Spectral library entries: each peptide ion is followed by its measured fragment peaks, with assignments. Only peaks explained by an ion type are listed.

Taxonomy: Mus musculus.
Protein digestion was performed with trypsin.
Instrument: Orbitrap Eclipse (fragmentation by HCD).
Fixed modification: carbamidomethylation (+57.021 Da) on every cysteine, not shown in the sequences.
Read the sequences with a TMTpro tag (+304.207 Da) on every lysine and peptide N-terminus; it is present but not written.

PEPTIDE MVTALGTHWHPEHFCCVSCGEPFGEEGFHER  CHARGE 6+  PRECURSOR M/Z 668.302
110.071(155) imm(H)
120.081(204) imm(F)
175.119(139) y1
187.071(116) internal-GE
217.134(385) internal-PF-CO
245.129(130) internal-PF
248.070(73) internal-SC
302.150(67) internal-PFG
304.162(103) y2
347.102(105) internal-CGE
402.185(229) y10^3
431.193(67) internal-GEPF
436.255(386) b1
441.221(193) y3
480.713(222) y8^2
535.324(329) b2
549.309(59) b8-H2O^2
554.247(256) y9^2
558.315(139) b8^2
588.290(88) y4
601.310(128) b13^3
602.774(777) y10^2
618.361(142) b3-H2O
636.372(161) b3
645.312(385) y5
650.334(99) b14^3
651.355(149) b9^2
703.677(170) b15^3
707.409(343) b4
719.884(223) b10^2
757.020(167) b16^3
757.354(262) b16^3+i
774.354(347) y6
819.054(91) b18^3
832.932(130) b12^2
877.514(72) b6
901.461(128) b13^2
903.396(151) y7
960.418(1000) y8
974.996(79) b14^2
978.562(113) b7
1107.487(454) y9
1204.539(300) y10
Certainty: 99%

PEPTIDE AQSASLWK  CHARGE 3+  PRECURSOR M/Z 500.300
159.092(434) imm(W)
305.215(109) tag ion
310.690(247) y2-NH3^2
348.257(42) a1
376.252(230) b1
451.320(1000) y1
504.310(349) b2
563.348(35) a3
573.332(213) b3-H2O
591.342(349) b3
634.384(57) a4
637.399(831) y2
644.368(51) b4-H2O
662.379(272) b4
721.416(88) a5
731.401(553) b5-H2O
749.411(536) b5
750.483(75) y3
834.499(47) a6
837.514(79) y4
844.485(87) b6-H2O
862.495(140) b6
Certainty: 99%

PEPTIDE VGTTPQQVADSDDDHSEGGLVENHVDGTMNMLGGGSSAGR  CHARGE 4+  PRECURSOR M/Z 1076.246
110.071(313) imm(H)
226.119(209) internal-PQ
305.215(52) tag ion
354.177(241) internal-PQQ
376.288(65) a1
404.283(226) b1
461.305(83) b2
534.356(44) a3
544.342(52) b3-H2O
562.352(233) b3
591.285(74) y7
635.405(84) a4
645.390(226) b4-H2O
648.307(378) y8
663.400(1000) b4
761.391(204) y9
888.512(221) b6
892.431(119) y10
1006.474(192) y11
1016.571(138) b7
1072.493(53) b18^2
1101.002(62) b19^2
1115.641(62) b8
1137.516(118) y12
1157.545(42) b20^2
1186.679(47) b9
1238.564(51) y13
1278.570(46) y14-NH3
1295.585(385) y14
1301.705(70) b10
1328.619(48) b23^2
1329.122(114) b23^2+i
1392.603(54) y15-H2O
1393.596(59) y15-NH3
1410.612(461) y15
1411.615(516) y15+i
1509.680(155) y16
1510.684(184) y16+i
1646.742(46) y17
Certainty: 99%

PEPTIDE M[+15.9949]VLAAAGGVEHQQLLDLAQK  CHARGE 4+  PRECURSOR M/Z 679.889
110.071(148) imm(H)
201.123(67) internal-VE-CO
229.118(81) internal-VE
281.679(119) y2-NH3^2
305.214(140) tag ion
451.320(1000) y1
452.250(265) b1
551.318(487) b2
561.367(95) y2-H2O
562.352(303) y2-NH3
579.379(552) y2
650.416(346) y3
664.402(229) b3
671.442(74) b4-CH4SO
675.390(69) precursor-H2O^4
735.440(268) b4
742.897(221) b12^2
763.499(67) y4
806.477(174) b5
806.926(400) b13^2
863.467(304) b14^2
877.515(68) b6
878.525(115) y5
920.516(63) y14^2
969.006(77) b16-NH3^2
977.522(540) b16^2
1219.669(97) b10
Certainty: 99%